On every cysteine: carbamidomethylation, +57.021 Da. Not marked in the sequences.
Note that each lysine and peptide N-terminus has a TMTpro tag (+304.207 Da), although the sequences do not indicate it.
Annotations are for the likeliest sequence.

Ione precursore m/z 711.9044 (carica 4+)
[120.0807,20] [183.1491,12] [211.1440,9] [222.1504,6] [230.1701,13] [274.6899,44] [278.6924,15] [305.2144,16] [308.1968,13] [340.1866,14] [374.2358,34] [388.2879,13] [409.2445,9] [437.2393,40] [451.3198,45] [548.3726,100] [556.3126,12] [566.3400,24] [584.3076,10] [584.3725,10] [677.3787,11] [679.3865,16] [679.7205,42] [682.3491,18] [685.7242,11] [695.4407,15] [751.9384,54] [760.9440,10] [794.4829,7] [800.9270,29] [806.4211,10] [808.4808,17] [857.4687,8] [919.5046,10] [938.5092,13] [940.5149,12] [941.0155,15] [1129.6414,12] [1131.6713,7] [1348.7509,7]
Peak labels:
* 120.0807 = Imm-F
* 183.1491 = int PI-CO
* 211.1440 = int PI
* 274.6899 = y2²⁺
* 305.2144 = tag ion
* 308.1968 = int IPP
* 340.1866 = int PLE
* 437.2393 = int PPLE
* 451.3198 = y1
* 548.3726 = y2
* 566.3400 = y7²⁺
* 584.3076 = int PPLEF
* 584.3725 = b3-H3PO4
* 677.3787 = int EKD
* 682.3491 = b3
* 695.4407 = y3
* 751.9384 = b8-H3PO4²⁺
* 800.9270 = b8²⁺
* 806.4211 = int EEKD
* 808.4808 = b9-H3PO4²⁺
* 857.4687 = b9²⁺
* 1131.6713 = y7
Leading candidate: S[Phospho]PILEEKDIPPLEFPK
Probability correct: 90%
Modified residues: phosphorylation on S1
Chemical formula: C111[13C]21H214N21[15N]6O38P
Precursor error: -0.8 ppm
Matched intensity: 67%
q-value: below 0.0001
Protein match: Nucleosome-remodeling factor subunit BPTF (BPTF, Q12830)
Protein positions: 216-231

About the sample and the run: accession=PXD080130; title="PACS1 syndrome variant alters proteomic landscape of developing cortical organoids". Sampled organism(s): Homo sapiens. The sample: material: cortical organoids. Digest: trypsin. MS instrument: Orbitrap Fusion Lumos | fragmentation: HCD.